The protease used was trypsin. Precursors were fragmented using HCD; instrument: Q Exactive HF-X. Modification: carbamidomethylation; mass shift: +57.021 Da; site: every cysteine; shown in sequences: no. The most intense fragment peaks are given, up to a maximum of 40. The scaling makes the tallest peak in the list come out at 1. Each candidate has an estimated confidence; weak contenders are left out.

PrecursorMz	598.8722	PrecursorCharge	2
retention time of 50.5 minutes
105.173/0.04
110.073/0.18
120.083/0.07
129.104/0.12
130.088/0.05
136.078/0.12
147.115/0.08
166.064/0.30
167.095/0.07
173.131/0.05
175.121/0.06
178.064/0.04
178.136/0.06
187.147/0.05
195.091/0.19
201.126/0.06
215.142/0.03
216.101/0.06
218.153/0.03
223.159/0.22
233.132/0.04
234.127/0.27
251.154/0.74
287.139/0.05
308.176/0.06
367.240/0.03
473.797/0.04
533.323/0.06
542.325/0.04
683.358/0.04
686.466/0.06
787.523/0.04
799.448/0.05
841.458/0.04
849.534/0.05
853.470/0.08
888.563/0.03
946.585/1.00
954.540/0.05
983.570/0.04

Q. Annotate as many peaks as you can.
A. 175.121 [y1]; 686.466 [y6]; 849.534 [y7]; 946.585 [y8]; 473.797 [y8++]; 542.325 [y9++]; 251.154 [b2]; 533.323 [y9-H2O++]; 223.159 [a2]; 187.147 [int. TL-CO]; 215.142 [int. TL]; 110.073 [imm(H)]; 136.078 [imm(Y)]

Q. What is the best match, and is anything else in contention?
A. LHPYTLLALR
Match confidence: 0.98

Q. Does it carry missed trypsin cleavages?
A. No missed cleavages.